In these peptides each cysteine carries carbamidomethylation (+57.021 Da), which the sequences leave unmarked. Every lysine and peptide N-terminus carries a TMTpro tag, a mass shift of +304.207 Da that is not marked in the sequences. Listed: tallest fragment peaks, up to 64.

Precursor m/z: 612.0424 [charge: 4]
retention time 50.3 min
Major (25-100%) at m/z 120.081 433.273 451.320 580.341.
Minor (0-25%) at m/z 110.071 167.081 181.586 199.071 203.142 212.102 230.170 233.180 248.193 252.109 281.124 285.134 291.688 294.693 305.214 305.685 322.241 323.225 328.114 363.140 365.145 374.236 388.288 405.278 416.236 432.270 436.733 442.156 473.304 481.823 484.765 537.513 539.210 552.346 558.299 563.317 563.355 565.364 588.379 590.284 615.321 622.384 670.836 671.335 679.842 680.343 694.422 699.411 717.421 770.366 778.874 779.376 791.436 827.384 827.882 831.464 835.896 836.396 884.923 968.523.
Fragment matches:
mz,ion
110.07,immonium H
120.08,immonium F
212.10,PN internal
252.11,HN internal
285.13,FH internal
294.69,y_2^2
305.21,whole tag
405.28,a_1
416.24,y_4^2
433.27,b_1
451.32,y_1
484.77,y_5^2
552.35,a_2
558.30,y_6^2
563.32,b_2-NH3
580.34,b_2
588.38,y_2
615.32,y_7^2
670.84,y_8-H2O^2
671.34,y_8-NH3^2
679.84,y_8^2
680.34,y_8^2+i
699.41,y_3-H2O
717.42,y_3
778.87,y_10-H3PO4^2
779.38,y_10-H3PO4^2+i
791.44,b_4
831.46,y_4
835.90,y_11-H3PO4^2
836.40,y_11-H3PO4^2+i
968.52,y_5
What it could be:
1. QFPNS(+79.97)EENFHNEHK (firm)
Molecular formula: C92[13C]14H156N25[15N]4O35P
Calculated monoisotopic mass: 2444.1407 Da
Precursor mass error: -0.1 ppm
Explained intensity: 76%
Cleavages seen: 11 of 13
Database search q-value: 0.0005
Source protein: Serine/threonine protein kinase, putative (PF3D7_1356800, Q8IDD4)
Residues: 682-695
Taxon: Plasmodium falciparum
Measured neutral mass: 2444.140 Da

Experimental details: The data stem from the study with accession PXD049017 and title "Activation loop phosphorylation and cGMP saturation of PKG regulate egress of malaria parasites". Origin (species): Plasmodium falciparum 3D7. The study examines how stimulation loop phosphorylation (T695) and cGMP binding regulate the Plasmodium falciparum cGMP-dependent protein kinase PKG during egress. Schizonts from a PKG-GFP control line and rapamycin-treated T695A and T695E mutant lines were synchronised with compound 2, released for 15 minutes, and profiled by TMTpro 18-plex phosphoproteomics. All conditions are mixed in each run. The sample: strain: 3D7; material: schizonts; treatment: compound 2 for 2 h then washout for 15 min; extract: phosphopeptides (SMOAC TiO2 and Fe-NTA), high pH reversed-phase fraction; tmt mix: PKG-GFP control, pkg T695A and pkg T695E lines (rapamycin treated), 3 biological x 2 technical replicates; fraction: 4. Peptides were produced with trypsin as the protease. How were the spectra acquired? On Orbitrap Eclipse, using HCD.